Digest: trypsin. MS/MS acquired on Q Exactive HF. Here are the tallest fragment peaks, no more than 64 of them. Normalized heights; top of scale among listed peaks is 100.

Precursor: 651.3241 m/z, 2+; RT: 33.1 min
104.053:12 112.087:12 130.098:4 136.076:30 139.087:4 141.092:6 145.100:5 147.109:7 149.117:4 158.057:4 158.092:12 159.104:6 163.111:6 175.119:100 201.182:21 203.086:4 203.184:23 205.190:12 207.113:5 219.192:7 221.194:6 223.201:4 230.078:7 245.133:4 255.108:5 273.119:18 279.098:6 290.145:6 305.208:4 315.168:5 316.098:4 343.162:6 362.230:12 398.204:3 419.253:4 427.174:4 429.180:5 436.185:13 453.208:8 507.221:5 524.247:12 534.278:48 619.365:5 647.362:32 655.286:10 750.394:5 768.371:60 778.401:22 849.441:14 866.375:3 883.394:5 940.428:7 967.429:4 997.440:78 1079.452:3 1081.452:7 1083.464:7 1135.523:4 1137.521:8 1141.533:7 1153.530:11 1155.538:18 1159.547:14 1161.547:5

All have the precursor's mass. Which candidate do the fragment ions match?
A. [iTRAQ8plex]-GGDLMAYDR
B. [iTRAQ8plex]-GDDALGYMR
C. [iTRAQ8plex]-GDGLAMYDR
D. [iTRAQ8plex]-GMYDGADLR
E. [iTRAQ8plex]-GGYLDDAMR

Answer: A, [iTRAQ8plex]-GGDLMAYDR. Matched b and y ions per candidate: 14 for A, 3 for B, 10 for C, 3 for D and 5 for E.

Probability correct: 99%
Interpreted peaks: 104.05 (imm. M), 112.09 (imm. R-NH3), 136.08 (imm. Y), 158.09 (y1-NH3), 175.12 (y1), 203.09 (internal MA), 245.13 (internal LM), 273.12 (y2-NH3), 279.10 (internal YD), 290.15 (y2), 362.23 (b1), 419.25 (b2), 436.19 (y3-NH3), 453.21 (y3), 507.22 (y4-NH3), 524.25 (y4), 534.28 (b3), 647.36 (b4), 655.29 (y5), 768.37 (y6), 778.40 (b5), 849.44 (b6), 866.38 (y7-NH3), 883.39 (y7), 940.43 (y8)